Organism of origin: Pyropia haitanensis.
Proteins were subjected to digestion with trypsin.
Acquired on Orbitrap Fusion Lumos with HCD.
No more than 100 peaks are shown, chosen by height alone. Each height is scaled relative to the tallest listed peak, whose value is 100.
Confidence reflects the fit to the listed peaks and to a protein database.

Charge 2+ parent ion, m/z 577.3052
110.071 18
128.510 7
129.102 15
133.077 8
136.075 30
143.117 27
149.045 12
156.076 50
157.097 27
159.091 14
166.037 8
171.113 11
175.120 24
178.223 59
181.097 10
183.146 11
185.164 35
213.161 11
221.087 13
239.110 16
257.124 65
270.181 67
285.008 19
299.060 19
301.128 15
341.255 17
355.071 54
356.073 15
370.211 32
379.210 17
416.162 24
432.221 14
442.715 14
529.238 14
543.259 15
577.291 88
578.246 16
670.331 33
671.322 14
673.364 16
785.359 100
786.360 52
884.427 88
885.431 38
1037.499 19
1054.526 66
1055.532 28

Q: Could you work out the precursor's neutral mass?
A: 1152.596 Da, from (m/z − 1.00728) × 2.

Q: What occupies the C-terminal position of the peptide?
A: H, that is, histidine.

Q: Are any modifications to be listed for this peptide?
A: Nope.

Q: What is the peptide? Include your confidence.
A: VGLVDNWLTH, almost certain

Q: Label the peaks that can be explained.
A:
- Imm-H, 110.071
- a2, 129.102
- int. GL-CO, 143.117
- y1, 156.076
- b2, 157.097
- Imm-W, 159.091
- int. GL, 171.113
- int. LV-CO, 185.164
- int. LV, 213.161
- y2-H2O, 239.110
- y2, 257.124
- b3, 270.181
- int. NW, 301.128
- y3, 370.211
- y7^2+, 442.715
- int. DNWL, 529.238
- y5, 670.331
- y6, 785.359
- y6 M+1, 786.360
- y7, 884.427
- y7 M+1, 885.431
- y9-NH3, 1037.499
- y9, 1054.526
- y9 M+1, 1055.532

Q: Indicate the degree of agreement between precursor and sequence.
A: The computed m/z is 577.3037; the error is therefore +2.7 ppm.